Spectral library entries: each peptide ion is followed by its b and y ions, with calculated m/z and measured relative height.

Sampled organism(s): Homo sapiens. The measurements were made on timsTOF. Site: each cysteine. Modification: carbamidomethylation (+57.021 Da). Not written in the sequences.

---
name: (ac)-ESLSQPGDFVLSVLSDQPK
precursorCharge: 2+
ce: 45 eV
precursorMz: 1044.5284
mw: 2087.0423
x: [259.092, 372.177, 459.209, 574.283, 587.267, 684.320, 687.367, 786.436, 856.368, 873.468, 986.552, 1003.437, 1085.620, 1232.688, 1347.715, 1501.790, 1629.848]
rel: [538, 999, 951, 826, 596, 615, 557, 403, 375, 836, 259, 221, 797, 941, 519, 480, 355]
ion: ["b2", "b3", "b4", "y5", "b5", "b6", "y6", "y7", "b8", "y8", "y9", "b9", "y10", "y11", "y12", "y14", "y15"]

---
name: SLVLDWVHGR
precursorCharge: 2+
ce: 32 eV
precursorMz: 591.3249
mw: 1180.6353
x: [300.192, 369.199, 468.268, 769.374, 813.451, 882.458, 950.509, 981.526]
rel: [569, 763, 374, 894, 317, 885, 999, 235]
ion: ["b3", "y3", "y4", "y6", "b7", "y7", "b8", "y8"]

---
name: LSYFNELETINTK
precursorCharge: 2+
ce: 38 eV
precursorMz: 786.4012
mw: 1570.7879
x: [362.203, 364.187, 475.287, 511.255, 576.335, 625.298, 705.378, 754.341, 818.462, 867.425, 947.504, 996.467, 1061.547, 1208.616, 1210.599, 1371.679, 1458.711]
rel: [405, 999, 355, 450, 344, 405, 766, 572, 616, 539, 539, 189, 721, 372, 305, 205, 261]
ion: ["y3", "b3", "y4", "b4", "y5", "b5", "y6", "b6", "y7", "b7", "y8", "b8", "y9", "y10", "b10", "y11", "y12"]

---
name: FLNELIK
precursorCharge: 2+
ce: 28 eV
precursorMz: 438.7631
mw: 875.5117
x: [260.197, 261.160, 373.281, 375.203, 502.324, 504.245, 616.366, 617.329, 729.451]
rel: [240, 124, 242, 129, 113, 90, 649, 139, 999]
ion: ["y2", "b2", "y3", "b3", "y4", "b4", "y5", "b5", "y6"]

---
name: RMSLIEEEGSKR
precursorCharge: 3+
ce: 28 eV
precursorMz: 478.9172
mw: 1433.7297
x: [195.627, 353.180, 375.181, 390.246, 417.701, 447.267, 474.243, 488.265, 494.742, 576.310, 601.349, 630.816, 705.353, 730.392, 834.395, 859.434, 947.479, 988.477, 1060.563, 1132.530]
rel: [226, 259, 86, 181, 263, 394, 341, 999, 163, 459, 995, 267, 334, 614, 422, 137, 143, 104, 131, 112]
ion: ["y3²⁺", "y6²⁺", "b3", "y3", "y7²⁺", "y4", "y8²⁺", "b4", "b8²⁺", "y5", "b5", "b11²⁺", "y6", "b6", "y7", "b7", "y8", "b8", "y9", "b10"]

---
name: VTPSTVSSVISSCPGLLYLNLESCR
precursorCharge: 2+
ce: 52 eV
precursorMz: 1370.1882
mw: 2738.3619
x: [486.256, 551.224, 585.324, 664.308, 672.356, 858.457, 891.435, 971.541, 1054.499, 1058.573, 1167.583, 1685.878]
rel: [297, 313, 999, 397, 320, 397, 381, 541, 366, 427, 412, 602]
ion: ["b5", "y4", "b6", "y5", "b7", "b9", "y7", "b10", "y8", "b11", "y9", "b17"]